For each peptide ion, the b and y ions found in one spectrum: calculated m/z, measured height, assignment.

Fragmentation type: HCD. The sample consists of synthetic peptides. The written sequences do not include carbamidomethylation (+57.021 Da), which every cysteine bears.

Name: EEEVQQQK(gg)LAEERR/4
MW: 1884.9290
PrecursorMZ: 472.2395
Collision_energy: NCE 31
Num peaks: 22
166.114 14 y2^2+
175.119 13 y1
230.635 31 y3^2+
259.092 10 b2
295.156 5 y4^2+
330.675 25 y5^2+
331.220 7 y2
381.879 4 y8^3+
387.217 61 y6^2+
388.135 4 b3
424.565 4 y9^3+
460.263 4 y3
467.252 14 y10^3+
487.203 2 b4
500.274 15 y11^3+
508.286 48 y7^2+
572.315 64 y8^2+
589.305 2 y4
636.344 100 y9^2+
660.342 3 y5
700.374 60 y10^2+
749.908 8 y11^2+

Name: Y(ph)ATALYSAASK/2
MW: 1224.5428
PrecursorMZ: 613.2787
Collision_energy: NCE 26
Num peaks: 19
147.113 3 y1
234.145 10 y2
305.182 9 y3
315.074 26 b2
370.203 3 y7^2+
376.219 8 y4
405.721 1 y8^2+
416.122 41 b3
456.245 7 y9^2+
463.251 37 y5
487.159 18 b4
600.243 17 b5
626.314 100 y6
739.398 82 y7
763.306 4 b6
810.436 67 y8
911.483 57 y9
982.520 6 y10
992.412 1 b9

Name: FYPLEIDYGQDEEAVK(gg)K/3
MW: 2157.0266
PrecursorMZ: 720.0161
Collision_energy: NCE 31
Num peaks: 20
147.113 22 y1
311.139 38 b2
389.251 82 y2
488.319 33 y3
559.356 50 y4
640.810 8 y10^2+
650.318 5 b5
688.399 44 y5
698.323 6 y11^2+
754.865 6 y12^2+
817.441 30 y6
819.386 12 y13^2+
924.455 100 y15^2+
932.468 47 y7
1006.468 6 b16^2+
1060.527 10 y8
1117.548 44 y9
1280.612 18 y10
1395.639 24 y11
1508.723 5 y12

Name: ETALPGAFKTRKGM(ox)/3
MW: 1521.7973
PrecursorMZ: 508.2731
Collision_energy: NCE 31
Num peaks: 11
231.098 2 b2
302.135 2 b3
477.763 2 y8^2+
506.274 8 y9^2+
507.271 1 y4
554.800 100 y10^2+
608.318 2 y5
611.342 6 y11^2+
646.861 7 y12^2+
697.385 1 y13^2+
736.413 1 y6

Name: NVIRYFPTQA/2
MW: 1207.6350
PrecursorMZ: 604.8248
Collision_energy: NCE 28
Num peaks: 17
214.119 26 b2
218.114 26 y2
319.161 4 y3
327.203 3 b3
397.221 8 b6^2+
416.214 40 y4
445.748 8 b7^2+
483.304 8 b4
496.272 7 b8^2+
560.301 3 b9^2+
563.282 4 y5
646.367 10 b5
793.436 100 b6
882.447 7 y7
890.488 1 b7
991.536 38 b8
995.531 24 y8

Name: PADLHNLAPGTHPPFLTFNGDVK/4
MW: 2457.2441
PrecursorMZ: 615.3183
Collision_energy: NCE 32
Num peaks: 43
147.113 21 y1
169.097 11 b2
246.181 33 y2
267.637 18 b5^2+
284.124 11 b3
324.659 100 b6^2+
381.201 49 b7^2+
397.208 6 b4
416.719 17 b8^2+
418.230 5 y4
493.756 2 b10^2+
522.600 2 b15^3+
532.273 8 y5
534.267 17 b5
542.947 3 y15^3+
569.301 8 y10^2+
604.321 4 y17^3+
612.810 5 b12^2+
617.827 47 y11^2+
648.310 17 b6
661.336 2 b13^2+
679.341 8 y6
686.356 3 y12^2+
688.022 2 y19^3+
761.394 10 b7
764.059 3 y21^3+
765.391 6 y14^2+
780.389 12 y7
783.397 5 b15^2+
787.738 4 y22^3+
813.917 59 y15^2+
832.431 16 b8
839.939 2 b16^2+
849.436 16 y16^2+
893.473 5 y8
905.978 4 y17^2+
962.999 4 y18^2+
963.997 2 b18^2+
1031.529 2 y19^2+
1040.541 2 y9
1087.553 5 b11
1137.594 13 y10
1234.647 31 y11

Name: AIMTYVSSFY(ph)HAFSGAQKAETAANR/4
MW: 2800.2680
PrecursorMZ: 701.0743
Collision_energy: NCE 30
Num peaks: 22
175.119 15 y1
185.128 73 b2
417.217 9 b4
431.236 12 y4
532.284 16 y5
602.307 17 y12^2+
650.295 10 y17^3+
661.326 15 y6
675.842 21 y13^2+
679.306 30 y18^3+
708.316 100 y19^3+
732.363 47 y7
741.339 74 y20^3+
779.890 23 y15^2+
795.693 63 y21^3+
829.376 58 y22^3+
873.056 48 y23^3+
901.404 24 y16^2+
1018.455 29 y18^2+
1061.971 74 y19^2+
1111.505 31 y20^2+
1203.608 11 y12

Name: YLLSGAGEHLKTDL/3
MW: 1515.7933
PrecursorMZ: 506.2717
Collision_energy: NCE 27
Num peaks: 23
132.102 4 y1
247.129 3 y2
277.155 31 b2
348.177 3 y3
390.239 1 b3
456.743 3 y8^2+
476.271 5 y4
477.271 1 b4
492.261 3 y9^2+
520.772 17 y10^2+
521.272 9 b10^2+
564.288 57 y11^2+
589.356 3 y5
620.830 100 y12^2+
635.843 2 b12^2+
677.372 13 y13^2+
693.357 2 b13^2+
726.414 4 y6
912.479 4 y8
983.516 1 y9
1040.537 4 y10
1041.536 2 b10
1127.569 5 y11

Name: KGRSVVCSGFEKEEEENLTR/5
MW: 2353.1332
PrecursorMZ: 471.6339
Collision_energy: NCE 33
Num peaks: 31
175.119 48 y1
186.124 2 b2
195.129 4 y3^2+
252.150 1 y4^2+
263.146 1 b7^3+
264.666 9 b5^2+
276.167 100 y2
314.200 28 b6^2+
389.251 51 y3
394.216 27 b7^2+
437.732 14 b8^2+
466.243 31 b9^2+
488.914 4 b13^3+
503.294 38 y4
528.325 6 b5
531.928 6 b14^3+
539.777 12 b10^2+
574.283 3 y9^2+
574.942 5 b15^3+
604.298 25 b11^2+
617.956 2 b16^3+
627.394 10 b6
632.336 5 y5
668.346 4 b12^2+
727.348 2 b19^3+
732.867 5 b13^2+
797.388 4 b14^2+
861.909 3 b15^2+
926.431 2 b16^2+
931.478 3 b9
1207.589 2 b11

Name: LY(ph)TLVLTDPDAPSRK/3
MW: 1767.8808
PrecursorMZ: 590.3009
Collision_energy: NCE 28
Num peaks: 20
147.113 10 y1
244.153 2 y4^2+
279.672 5 y5^2+
357.121 21 b2
385.711 100 y7^2+
443.225 14 y8^2+
458.169 18 b3
487.299 36 y4
493.749 7 y9^2+
550.291 11 y10^2+
558.336 25 y5
571.253 25 b4
599.825 4 y11^2+
656.367 4 y12^2+
670.321 37 b5
673.363 19 y6
770.416 58 y7
783.405 14 b6
885.442 10 y8
986.490 3 y9

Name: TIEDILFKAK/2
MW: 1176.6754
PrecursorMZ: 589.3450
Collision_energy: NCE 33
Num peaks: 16
147.113 10 y1
215.139 41 b2
218.150 9 y2
344.182 4 b3
346.245 18 y3
459.209 11 b4
482.279 6 y8^2+
493.313 23 y4
538.821 6 y9^2+
572.293 4 b5
606.397 25 y5
685.377 2 b6
719.481 17 y6
834.508 26 y7
963.551 100 y8
1076.635 2 y9

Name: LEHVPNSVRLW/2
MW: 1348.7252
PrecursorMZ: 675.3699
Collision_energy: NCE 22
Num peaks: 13
205.097 3 y1
380.193 26 b3
474.282 2 y3
479.261 49 b4
516.783 2 b9^2+
554.307 28 y9^2+
573.325 6 b10^2+
618.828 3 y10^2+
774.426 1 y6
871.478 100 y7
876.457 1 b8
970.547 12 y8
1107.606 2 y9